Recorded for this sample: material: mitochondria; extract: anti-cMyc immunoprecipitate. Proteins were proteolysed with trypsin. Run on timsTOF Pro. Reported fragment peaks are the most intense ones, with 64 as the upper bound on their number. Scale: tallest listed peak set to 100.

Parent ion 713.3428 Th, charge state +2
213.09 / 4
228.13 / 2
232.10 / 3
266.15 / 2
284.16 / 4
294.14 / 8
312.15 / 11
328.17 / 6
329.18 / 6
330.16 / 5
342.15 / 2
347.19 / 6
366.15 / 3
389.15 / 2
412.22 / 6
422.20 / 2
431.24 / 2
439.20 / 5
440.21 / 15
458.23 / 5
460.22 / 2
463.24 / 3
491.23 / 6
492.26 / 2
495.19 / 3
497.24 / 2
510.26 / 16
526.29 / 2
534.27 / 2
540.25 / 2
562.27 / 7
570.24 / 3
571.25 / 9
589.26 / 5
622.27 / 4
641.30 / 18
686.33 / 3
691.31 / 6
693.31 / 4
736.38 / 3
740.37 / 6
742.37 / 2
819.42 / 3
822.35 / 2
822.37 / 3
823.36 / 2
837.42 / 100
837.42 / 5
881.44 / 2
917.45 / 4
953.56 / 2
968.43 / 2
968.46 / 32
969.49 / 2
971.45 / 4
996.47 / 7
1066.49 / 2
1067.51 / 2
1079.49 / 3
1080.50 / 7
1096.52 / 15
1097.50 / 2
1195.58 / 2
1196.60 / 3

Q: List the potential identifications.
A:
#1 ETVQMPVMYAEK [high, 99%]

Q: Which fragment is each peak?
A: 213.09 -> b(2)-H2O | 312.15 -> b(3)-H2O | 328.17 -> int. MPV | 329.18 -> y(3)-H2O | 330.16 -> b(3) | 347.19 -> y(3) | 366.15 -> int. MYA | 440.21 -> b(4)-H2O | 458.23 -> b(4) | 460.22 -> int. TVQM | 491.23 -> int. PVMY | 495.19 -> int. MYAE | 510.26 -> y(4) | 540.25 -> y(9)-NH3^2+ | 562.27 -> int. PVMYA | 571.25 -> b(5)-H2O | 589.26 -> b(5) | 641.30 -> y(5) | 686.33 -> b(6) | 691.31 -> int. PVMYAE | 740.37 -> y(6) | 819.42 -> y(7)-H2O | 837.42 -> y(7) | 968.46 -> y(8) | 1079.49 -> b(9) | 1096.52 -> y(9) | 1195.58 -> y(10)

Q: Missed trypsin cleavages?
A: None.

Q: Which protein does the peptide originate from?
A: Cell division cycle protein 48 (cdc48, Q9P3A7), residues 511 to 522.

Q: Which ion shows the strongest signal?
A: The ion observed at m/z 837.42 is y(7). It represents the last 7 residues (PVMYAEK), charge 1+.